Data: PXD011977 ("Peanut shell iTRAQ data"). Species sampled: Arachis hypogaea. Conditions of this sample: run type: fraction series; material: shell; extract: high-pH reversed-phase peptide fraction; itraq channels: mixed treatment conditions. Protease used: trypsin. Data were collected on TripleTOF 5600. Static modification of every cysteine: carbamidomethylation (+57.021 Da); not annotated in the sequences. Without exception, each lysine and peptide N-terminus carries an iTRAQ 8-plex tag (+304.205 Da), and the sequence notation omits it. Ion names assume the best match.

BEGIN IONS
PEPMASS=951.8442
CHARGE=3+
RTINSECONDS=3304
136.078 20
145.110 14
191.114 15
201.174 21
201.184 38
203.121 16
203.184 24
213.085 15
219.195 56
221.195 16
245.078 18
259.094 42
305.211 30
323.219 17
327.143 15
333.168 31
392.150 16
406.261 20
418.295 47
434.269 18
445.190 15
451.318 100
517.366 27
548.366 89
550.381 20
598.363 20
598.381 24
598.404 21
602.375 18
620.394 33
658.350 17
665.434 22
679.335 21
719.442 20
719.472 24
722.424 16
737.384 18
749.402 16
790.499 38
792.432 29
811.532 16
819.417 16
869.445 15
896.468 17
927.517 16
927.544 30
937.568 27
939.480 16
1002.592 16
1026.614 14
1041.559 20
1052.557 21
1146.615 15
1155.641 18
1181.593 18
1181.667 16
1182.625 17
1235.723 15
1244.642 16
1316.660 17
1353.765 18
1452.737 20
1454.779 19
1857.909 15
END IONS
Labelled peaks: y1 +K at 451.318; y2 +F at 598.381; y5 +DTL at 927.544; y6 +V at 1026.614; b1 +T at 406.261; b3 +IT at 620.394; b5 +VA at 790.499; b6 +F at 937.568; b3-H2O at 602.375; int. SLED at 445.190; cleaved tag at 305.211
ID: TITVAFDETTSLEDVDTLFK
ID confidence: very likely, 90%
Runners-up: none
Elemental formula: C114[13C]14H205N27[15N]2O43
Calculated monoisotopic mass: 2852.5156 Da
Precursor mass error: -1.7 ppm
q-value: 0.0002
Residues whose order the peaks leave open: I2-T3, V4-A5, D7-D14, D16-L18